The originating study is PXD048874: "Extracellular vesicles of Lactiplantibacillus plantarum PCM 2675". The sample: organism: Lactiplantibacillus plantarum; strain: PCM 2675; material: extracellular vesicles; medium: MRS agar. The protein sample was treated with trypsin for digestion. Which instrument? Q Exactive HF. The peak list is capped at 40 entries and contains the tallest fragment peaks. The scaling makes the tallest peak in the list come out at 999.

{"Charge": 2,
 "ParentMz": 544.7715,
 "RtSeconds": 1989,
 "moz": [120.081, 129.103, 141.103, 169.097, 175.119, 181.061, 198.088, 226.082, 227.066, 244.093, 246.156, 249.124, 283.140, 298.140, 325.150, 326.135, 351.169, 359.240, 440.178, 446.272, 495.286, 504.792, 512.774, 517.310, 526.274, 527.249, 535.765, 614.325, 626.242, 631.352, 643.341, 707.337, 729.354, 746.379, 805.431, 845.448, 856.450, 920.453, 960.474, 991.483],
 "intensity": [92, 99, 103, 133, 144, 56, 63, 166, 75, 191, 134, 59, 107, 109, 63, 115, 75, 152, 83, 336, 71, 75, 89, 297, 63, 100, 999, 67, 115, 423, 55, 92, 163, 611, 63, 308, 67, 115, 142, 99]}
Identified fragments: y3+ at 351.169, y6+ at 707.337, y8+ at 920.453, y9+ at 991.483, b2+ at 169.097, b3+ at 283.140, y1-H2O+ at 129.103, y6-CH4SO+ at 643.341, y8-CH4SO+ at 856.450, a2+ at 141.103, precursor-CH4SO++ at 512.774, precursor-H2O++ at 535.765
Peptide candidates:
#1 PANVNELM[Oxidation]GK (more likely than not)
Neutral mass: 1087.528 Da